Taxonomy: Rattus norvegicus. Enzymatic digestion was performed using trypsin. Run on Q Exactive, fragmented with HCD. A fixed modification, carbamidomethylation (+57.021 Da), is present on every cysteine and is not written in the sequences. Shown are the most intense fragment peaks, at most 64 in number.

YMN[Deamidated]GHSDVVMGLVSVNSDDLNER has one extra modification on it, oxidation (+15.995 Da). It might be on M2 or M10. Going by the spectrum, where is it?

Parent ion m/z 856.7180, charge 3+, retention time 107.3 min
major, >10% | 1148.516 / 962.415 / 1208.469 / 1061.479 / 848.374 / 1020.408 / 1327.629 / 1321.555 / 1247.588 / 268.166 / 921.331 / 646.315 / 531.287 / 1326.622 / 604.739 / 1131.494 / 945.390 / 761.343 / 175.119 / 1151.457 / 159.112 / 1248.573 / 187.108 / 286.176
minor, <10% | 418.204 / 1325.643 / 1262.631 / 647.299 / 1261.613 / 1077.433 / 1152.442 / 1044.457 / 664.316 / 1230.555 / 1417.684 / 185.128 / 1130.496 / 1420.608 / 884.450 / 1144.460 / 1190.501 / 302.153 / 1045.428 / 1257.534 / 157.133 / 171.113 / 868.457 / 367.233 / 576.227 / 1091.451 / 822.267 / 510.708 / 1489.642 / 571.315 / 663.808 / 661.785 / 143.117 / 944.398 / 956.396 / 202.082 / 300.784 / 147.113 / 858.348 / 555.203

The peptide is YM[Oxidation]N[Deamidated]GHSDVVMGLVSVNSDDLNER; the site is M2. b(7) at 822.267, b(8) at 921.331 and b(9) at 1020.408 can be matched with the modification on M2, but not with it on M10.

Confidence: 0.90
Peak assignments:
175.119 → y(1)
418.204 → y(3)
531.287 → y(4)
646.315 → y(5)
761.343 → y(6)
848.374 → y(7)
962.415 → y(8)
1061.479 → y(9)
1148.516 → y(10)
1247.588 → y(11)
1417.684 → y(13)
822.267 → b(7)
921.331 → b(8)
1020.408 → b(9)
510.708 → b(9)++
1151.457 → b(10)
576.227 → b(10)++
1208.469 → b(11)
604.739 → b(11)++
1321.555 → b(12)
944.398 → y(8)-H2O
945.390 → y(8)-NH3
1044.457 → y(9)-NH3
1130.496 → y(10)-H2O
1131.494 → y(10)-NH3
1230.555 → y(11)-NH3
1489.642 → b(14)-H2O
143.117 → int. GL-CO
159.112 → int. VS-CO
171.113 → int. GL
187.108 → int. VS
202.082 → int. NS
268.166 → int. VSV-H2O
286.176 → int. VSV
302.153 → int. MGL